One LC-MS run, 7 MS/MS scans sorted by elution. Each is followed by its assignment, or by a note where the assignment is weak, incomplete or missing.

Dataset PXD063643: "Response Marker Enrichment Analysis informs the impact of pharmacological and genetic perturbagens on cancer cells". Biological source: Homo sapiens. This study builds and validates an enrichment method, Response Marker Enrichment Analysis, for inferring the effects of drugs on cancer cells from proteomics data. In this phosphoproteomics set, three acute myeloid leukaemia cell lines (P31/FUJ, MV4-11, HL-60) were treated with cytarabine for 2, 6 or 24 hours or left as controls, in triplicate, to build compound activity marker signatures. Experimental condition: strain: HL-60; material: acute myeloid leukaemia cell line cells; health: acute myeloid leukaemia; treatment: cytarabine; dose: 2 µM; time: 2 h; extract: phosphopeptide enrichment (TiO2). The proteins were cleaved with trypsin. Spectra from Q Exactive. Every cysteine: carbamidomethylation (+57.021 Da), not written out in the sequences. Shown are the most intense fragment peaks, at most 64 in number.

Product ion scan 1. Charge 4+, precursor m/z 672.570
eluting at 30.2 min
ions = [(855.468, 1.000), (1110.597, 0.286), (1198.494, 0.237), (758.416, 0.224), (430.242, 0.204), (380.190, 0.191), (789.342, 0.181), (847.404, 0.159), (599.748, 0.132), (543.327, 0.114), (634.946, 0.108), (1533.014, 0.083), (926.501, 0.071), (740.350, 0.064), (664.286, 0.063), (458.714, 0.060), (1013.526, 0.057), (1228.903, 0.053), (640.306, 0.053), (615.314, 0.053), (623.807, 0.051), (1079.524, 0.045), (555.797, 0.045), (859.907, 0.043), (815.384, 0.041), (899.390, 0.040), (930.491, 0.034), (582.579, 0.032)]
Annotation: 430.242 y4 | 543.327 y5 +L | 758.416 y7 +SQ | 855.468 y8 +P | 926.501 y9 +A | 1013.526 y10 +S | 1110.597 y11 +P | 555.797 y11++ | 1198.494 b11 | 599.748 b11++ | 789.342 b15++ | 740.350 b15-H3PO4++ | 380.190 int. GQPP
Likeliest peptide: S(ph)PSPPTQHTGQPPGQPSAPSQLSAPR [40%] / SPS(ph)PPTQHTGQPPGQPSAPSQLSAPR [35%] / SPSPPTQHT(ph)GQPPGQPSAPSQLSAPR [5%] / SPSPPT(ph)QHTGQPPGQPSAPSQLSAPR [5%]

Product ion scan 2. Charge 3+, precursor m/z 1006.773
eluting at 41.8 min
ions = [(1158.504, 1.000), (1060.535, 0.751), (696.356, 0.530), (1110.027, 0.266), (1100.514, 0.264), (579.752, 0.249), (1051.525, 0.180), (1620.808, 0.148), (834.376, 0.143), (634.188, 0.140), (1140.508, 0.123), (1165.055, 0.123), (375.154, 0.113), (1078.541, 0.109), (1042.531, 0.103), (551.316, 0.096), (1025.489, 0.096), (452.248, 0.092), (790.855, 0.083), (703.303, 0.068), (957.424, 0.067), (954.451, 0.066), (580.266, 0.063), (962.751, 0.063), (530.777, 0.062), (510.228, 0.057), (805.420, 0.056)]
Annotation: 696.356 y5 | 1158.504 y9 | 579.752 y9++ | 375.154 b4 | 703.303 b7 +AQE | 1060.535 y9-H3PO4 | 1140.508 y9-H2O | 530.777 y9-H3PO4++ | 790.855 y13-H3PO4++ | 834.376 y14-H3PO4++ | 1025.489 y18-H3PO4++ | 452.248 int. PASPV | 551.316 int. PASPVV
Likeliest peptide: TSADAQEPASPVVSPQQS(ph)PPTS(ph)PHTWR [55%] / TSADAQEPASPVVS(ph)PQQSPPTS(ph)PHTWR [20%] / TSADAQEPASPVVSPQQS(ph)PPT(ph)SPHTWR [5%]

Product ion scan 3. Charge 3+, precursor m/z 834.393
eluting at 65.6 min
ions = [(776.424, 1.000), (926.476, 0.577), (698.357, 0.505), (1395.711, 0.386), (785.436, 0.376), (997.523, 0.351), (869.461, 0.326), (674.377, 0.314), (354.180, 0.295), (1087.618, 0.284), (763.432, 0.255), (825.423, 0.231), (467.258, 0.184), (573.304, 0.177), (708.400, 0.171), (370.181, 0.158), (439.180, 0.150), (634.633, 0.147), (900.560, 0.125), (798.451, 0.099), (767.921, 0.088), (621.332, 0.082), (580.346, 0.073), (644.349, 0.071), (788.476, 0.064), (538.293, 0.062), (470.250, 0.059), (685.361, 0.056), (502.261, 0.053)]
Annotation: 573.304 y5 | 644.349 y6 +A | 869.461 y8 +PQ | 926.476 y9 +G | 997.523 y10 +A | 621.332 y12++ +PF | 1395.711 y14 +PG | 698.357 y14++ | 538.293 b5 | 354.180 int. AGPQ
Likeliest peptide: (ac)-STPPLAAS(ph)GMAPGPFAGPQAQQAAR [45%] / (ac)-ST(ph)PPLAASGMAPGPFAGPQAQQAAR [30%] / (ac)-S(ph)TPPLAASGMAPGPFAGPQAQQAAR [15%]

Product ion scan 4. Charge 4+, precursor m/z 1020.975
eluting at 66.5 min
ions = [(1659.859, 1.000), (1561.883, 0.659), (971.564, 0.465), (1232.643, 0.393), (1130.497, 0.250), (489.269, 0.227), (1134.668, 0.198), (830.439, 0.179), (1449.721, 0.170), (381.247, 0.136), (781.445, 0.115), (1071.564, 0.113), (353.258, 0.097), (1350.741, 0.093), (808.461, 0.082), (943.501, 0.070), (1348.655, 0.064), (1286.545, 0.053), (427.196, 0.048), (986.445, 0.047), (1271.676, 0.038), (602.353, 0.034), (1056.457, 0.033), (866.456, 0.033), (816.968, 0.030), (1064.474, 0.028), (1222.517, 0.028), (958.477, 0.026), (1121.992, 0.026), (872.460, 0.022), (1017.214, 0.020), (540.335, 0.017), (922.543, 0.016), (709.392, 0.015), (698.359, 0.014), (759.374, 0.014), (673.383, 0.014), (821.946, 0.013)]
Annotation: 489.269 y5 | 602.353 y6 +L | 673.383 y7 +A | 1056.457 b8 | 1286.545 b10 +TE | 986.445 b16++ | 1130.497 b19++ +SSN | 958.477 y10-H3PO4 | 1071.564 y11-H3PO4 | 1271.676 y13-H3PO4 | 1064.474 b18-H2O++ | 1121.992 b19-NH3++
Likeliest peptide: FHINWEDNTEKLEDAESSNPNLQSLLS(ph)TDALPSASK [55%] / FHINWEDNTEKLEDAESSNPNLQSLLST(ph)DALPSASK [20%] / FHINWEDNTEKLEDAESSNPNLQS(ph)LLSTDALPSASK [10%]

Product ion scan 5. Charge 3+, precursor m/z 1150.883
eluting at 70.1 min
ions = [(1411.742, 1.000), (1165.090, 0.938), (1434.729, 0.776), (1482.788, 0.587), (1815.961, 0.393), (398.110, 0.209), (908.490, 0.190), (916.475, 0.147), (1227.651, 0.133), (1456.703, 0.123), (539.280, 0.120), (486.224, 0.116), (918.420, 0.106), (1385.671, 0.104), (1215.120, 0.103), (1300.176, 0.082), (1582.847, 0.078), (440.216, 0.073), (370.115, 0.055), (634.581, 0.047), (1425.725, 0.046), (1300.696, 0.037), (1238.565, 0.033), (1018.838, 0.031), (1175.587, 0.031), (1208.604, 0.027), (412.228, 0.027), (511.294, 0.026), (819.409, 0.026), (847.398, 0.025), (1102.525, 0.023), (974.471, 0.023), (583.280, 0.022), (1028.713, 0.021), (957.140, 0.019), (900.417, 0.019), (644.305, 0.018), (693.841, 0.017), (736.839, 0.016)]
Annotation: 819.409 y7 | 916.475 y8 +P | 1227.651 y11 +PTL | 1411.742 y13 +PS | 1482.788 y14 +A | 1815.961 y17 +PHV | 908.490 y17++ | 1165.090 y22++ | 1385.671 y27++ | 398.110 b3 +S(ph)MV | 1425.725 y28-NH3++ | 486.224 b4-H3PO4 | 583.280 b5-H3PO4 | 370.115 a3 | 440.216 int. PGDGL | 539.280 int. PGDGLV
Likeliest peptide: S(ph)MVWPGDGLVPDTAEPHVAPSPTLPSTEDVIR [90%]
Modified residues: phosphorylation on S1
Matched intensity: 71%
Backbone bonds with an ion: 9 of 31

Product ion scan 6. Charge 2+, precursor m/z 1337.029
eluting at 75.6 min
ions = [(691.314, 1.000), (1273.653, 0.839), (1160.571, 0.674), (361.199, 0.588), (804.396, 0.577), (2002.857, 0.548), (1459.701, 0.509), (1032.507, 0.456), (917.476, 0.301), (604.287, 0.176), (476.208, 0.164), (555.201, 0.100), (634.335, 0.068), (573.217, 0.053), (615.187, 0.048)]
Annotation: 361.199 y2 +WR | 604.287 y4 +QD | 691.314 y5 +S | 804.396 y6 +L | 917.476 y7 +L | 1032.507 y8 +D | 1160.571 y9 +Q | 1273.653 y10 +L | 1459.701 y12 +GE | 573.217 b5 | 2002.857 y17-H3PO4 | 555.201 b5-H2O
Likeliest peptide: EEENADS(ph)DDEGELQDLLSQDWR [90%]
Modified residues: phosphorylation on S7
Matched intensity: 95%
Backbone bonds with an ion: 10 of 21

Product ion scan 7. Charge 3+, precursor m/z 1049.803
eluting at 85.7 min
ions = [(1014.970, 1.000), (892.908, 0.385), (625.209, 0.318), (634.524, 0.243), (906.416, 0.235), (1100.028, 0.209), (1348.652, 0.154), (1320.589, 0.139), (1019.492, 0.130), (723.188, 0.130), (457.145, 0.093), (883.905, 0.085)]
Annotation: 906.416 y7 | 1019.492 y8 +L | 1348.652 y11 +SEL | 892.908 y15++ | 1014.970 y17++ +PF | 1100.028 y19++ +GI | 723.188 b6 | 883.905 y15-H2O++ | 625.209 b6-H3PO4
Likeliest peptide: (ac)-GS(ph)PEDDLIGIPFPDHSSELLSCLNEQR [90%]
Modified residues: acetylation on the N-terminus and phosphorylation on S2
Matched intensity: 85%
Backbone bonds with an ion: 7 of 26